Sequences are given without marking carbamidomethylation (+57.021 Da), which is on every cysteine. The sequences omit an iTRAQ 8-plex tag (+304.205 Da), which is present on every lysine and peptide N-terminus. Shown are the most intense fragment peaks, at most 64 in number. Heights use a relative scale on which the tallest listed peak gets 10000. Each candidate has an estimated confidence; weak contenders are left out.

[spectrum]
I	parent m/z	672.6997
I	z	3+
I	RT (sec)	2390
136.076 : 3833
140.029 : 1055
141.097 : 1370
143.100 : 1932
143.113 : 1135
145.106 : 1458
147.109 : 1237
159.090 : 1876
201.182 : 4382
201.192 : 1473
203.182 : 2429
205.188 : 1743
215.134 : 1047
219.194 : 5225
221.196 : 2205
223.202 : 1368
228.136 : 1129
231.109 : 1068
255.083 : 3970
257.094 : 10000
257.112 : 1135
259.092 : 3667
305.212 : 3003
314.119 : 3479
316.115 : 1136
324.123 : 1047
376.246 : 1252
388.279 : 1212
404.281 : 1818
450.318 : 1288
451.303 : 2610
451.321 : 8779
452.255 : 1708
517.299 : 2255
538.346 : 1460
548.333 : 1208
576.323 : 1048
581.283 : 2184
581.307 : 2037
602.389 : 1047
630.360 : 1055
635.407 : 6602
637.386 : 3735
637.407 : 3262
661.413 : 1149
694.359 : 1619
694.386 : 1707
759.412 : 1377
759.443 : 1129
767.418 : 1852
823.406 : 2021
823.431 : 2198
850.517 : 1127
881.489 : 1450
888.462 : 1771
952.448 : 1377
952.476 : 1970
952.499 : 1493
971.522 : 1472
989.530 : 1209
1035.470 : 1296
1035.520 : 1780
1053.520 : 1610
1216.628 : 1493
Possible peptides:
1. M[+15.9949]ELEETINVWK (confidence 0.99)
Formula: C76[13C]14H146N20[15N]2O27S
Monoisotopic mass: 2015.0859 Da
Precursor mass error: -4.3 ppm
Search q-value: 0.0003
Species: Felis catus
Order not fixed by the main ion series: N8-V9
Assigned peaks: imm W at 159.090, y1+ at 451.321, b1+ at 452.255, b2-CH4SO+ at 517.299, b2+ at 581.283, y2+ at 637.407, b3+ at 694.386, b4+ at 823.406, y4+ at 850.517, b5+ at 952.448, b6-H2O+ at 1035.520, b6+ at 1053.520

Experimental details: Organism(s): Felis catus. Recorded for this sample: time: 7 days post-infection. Peptides were generated by digestion with trypsin. Instrument: TripleTOF 5600.